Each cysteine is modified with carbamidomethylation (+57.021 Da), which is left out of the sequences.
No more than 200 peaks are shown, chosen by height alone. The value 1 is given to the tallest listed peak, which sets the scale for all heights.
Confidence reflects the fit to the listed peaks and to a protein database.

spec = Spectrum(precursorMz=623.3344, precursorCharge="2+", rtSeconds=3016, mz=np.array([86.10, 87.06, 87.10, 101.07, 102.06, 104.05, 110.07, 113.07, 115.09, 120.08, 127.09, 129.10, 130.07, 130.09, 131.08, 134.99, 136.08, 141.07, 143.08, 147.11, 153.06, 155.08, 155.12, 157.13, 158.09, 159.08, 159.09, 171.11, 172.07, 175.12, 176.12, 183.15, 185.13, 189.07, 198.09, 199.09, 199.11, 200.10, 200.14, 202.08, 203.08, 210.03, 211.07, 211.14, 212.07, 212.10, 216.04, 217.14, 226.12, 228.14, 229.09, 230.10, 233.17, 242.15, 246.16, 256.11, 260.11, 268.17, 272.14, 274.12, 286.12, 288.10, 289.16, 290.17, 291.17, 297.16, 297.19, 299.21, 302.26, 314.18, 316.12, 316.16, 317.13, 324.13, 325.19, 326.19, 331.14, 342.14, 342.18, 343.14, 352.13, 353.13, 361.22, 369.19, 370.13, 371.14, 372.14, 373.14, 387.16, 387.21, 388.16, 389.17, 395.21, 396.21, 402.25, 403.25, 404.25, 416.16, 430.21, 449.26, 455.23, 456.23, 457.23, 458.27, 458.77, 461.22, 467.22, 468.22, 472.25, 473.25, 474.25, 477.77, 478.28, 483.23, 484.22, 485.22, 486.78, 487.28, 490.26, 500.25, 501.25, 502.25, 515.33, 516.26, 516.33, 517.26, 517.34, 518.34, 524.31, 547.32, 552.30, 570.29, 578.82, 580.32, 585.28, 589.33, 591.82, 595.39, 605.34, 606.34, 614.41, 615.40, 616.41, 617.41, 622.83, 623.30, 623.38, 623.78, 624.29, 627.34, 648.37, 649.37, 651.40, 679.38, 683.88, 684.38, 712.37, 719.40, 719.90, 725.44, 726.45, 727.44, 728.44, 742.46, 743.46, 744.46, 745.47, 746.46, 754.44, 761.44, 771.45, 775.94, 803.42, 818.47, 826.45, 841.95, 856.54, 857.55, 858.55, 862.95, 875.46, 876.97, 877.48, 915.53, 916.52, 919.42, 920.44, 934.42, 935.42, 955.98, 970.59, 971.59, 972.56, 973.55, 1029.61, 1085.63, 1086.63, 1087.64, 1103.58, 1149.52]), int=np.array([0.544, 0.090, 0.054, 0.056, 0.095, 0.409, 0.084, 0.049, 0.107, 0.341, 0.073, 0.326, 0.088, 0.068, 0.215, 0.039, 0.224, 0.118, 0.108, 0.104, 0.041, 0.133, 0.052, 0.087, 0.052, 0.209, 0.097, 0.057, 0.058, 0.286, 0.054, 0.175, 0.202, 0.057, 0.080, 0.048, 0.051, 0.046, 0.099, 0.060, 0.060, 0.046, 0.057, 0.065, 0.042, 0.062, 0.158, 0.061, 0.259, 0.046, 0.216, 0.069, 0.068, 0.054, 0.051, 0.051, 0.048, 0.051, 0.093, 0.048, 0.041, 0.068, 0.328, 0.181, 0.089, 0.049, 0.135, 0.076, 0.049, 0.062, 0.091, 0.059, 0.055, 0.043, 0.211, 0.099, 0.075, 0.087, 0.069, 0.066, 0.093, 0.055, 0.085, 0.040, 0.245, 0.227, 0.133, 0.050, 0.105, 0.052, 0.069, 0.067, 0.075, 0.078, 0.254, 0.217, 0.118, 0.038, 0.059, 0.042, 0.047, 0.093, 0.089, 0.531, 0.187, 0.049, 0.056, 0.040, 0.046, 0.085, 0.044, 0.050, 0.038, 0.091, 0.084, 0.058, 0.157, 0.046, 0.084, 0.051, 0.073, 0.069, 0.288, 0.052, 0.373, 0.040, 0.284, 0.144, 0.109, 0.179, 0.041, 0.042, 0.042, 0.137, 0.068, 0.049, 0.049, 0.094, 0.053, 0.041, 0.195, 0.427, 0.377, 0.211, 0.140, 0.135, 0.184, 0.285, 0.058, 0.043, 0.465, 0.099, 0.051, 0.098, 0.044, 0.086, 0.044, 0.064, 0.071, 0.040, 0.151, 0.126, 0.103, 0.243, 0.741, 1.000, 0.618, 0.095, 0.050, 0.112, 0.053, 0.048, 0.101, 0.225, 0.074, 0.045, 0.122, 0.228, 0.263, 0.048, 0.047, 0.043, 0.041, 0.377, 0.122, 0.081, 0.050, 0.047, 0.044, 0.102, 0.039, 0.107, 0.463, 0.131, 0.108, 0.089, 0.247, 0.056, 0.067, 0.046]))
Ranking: {"AAMGPGLTSVSVR": "99%"}
PTMs: none
Formula: C52H92N16O17S
Monoisotopic mass: 1244.6547 Da
Precursor mass error: -0.4 ppm
Share of listed intensity explained: 22%
Bond coverage: 9 of 12
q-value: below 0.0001
Source protein: Proteasome subunit alpha type (Esi_0188_0013, D7FPB2)
Order taken from the database: S9-V10, S11-V12
What each peak is: 86.10 is immonium L/I | 87.10 is immonium L/I 13C | 104.05 is immonium M | 115.09 is a2 | 143.08 is b2 | 158.09 is y1-NH3 | 175.12 is y1 | 176.12 is y1 13C | 212.10 is GPG internal | 256.11 is b3-H2O | 260.11 is AMG internal | 268.17 is PGL internal | 274.12 is b3 | 286.12 is MGP internal | 325.19 is GPGL internal | 326.19 is GPGL internal 13C | 331.14 is b4 | 343.14 is MGPG internal | 361.22 is y3 | 449.26 is y9-H2O++ | 458.27 is y9++ | 458.77 is y9++ 13C | 477.77 is y10-H2O++ | 485.22 is b6 | 486.78 is y10++ | 487.28 is y10++ 13C | 547.32 is y5 | 552.30 is y11++ | 648.37 is y6 | 761.44 is y7 | 818.47 is y8 | 915.53 is y9 | 972.56 is y10 | 1103.58 is y11

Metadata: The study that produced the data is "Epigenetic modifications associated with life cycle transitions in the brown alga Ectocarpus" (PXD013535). This one is from Ectocarpus siliculosus. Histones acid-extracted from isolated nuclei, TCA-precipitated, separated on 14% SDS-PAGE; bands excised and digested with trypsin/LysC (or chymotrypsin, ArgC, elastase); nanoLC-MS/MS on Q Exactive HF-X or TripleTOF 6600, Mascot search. Experimental condition: strain: Ec32; material: histones from isolated nuclei; extract: acid-extracted histones, SDS-PAGE gel band, protease digest. Proteins were digested with trypsin. Acquired on Q Exactive HF-X with HCD.